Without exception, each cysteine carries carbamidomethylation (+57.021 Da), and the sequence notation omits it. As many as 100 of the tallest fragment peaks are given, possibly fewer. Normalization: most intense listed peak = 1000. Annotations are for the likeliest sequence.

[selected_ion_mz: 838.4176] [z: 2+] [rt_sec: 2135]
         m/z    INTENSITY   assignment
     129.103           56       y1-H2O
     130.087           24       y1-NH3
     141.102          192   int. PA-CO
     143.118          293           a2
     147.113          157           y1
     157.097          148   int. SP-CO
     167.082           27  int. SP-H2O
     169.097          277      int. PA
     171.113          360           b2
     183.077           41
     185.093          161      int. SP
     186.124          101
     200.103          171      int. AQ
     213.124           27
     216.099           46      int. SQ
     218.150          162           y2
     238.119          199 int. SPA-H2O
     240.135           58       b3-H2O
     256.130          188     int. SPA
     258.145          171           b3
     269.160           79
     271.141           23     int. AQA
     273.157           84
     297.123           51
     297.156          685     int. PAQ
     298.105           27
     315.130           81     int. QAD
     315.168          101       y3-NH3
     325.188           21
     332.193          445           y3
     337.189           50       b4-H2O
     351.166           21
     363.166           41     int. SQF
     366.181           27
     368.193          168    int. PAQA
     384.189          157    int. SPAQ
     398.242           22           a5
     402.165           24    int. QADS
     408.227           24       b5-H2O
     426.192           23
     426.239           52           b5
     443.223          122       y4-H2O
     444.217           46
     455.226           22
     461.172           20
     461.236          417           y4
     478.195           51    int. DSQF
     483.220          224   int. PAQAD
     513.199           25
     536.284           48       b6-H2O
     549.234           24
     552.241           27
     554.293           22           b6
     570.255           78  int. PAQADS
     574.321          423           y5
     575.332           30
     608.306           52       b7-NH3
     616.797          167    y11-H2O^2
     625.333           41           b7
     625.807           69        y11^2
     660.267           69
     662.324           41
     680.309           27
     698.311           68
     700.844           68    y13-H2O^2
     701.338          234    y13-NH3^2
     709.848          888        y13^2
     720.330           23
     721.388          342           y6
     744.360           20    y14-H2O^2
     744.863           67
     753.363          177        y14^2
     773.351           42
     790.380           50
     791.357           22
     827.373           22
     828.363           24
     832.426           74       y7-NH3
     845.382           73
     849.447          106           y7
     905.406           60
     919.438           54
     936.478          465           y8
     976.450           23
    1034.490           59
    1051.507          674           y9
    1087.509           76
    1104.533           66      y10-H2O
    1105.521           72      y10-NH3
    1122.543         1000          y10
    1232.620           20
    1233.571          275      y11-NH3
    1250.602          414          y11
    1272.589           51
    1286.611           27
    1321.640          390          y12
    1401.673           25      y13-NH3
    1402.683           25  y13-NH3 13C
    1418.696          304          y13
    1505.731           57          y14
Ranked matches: {"GLSPAQADSQFLENAK": "very strong"}
PTMs: none
Elemental formula: C72H114N20O26
Intensity explained: 88%
Cleavages seen: 14 of 15
From protein: Band 4.1-like protein 2 (EPB41L2, O43491)
Protein positions: 384-399
Neutral mass: 1674.821 Da
Order taken from the database: G1-L2

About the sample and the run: Organism of origin: Homo sapiens. Sample details: material: lens fiber cells; extract: urea-insoluble fraction. Cleavage enzyme: trypsin. Instrument = Q Exactive; fragmentation = HCD.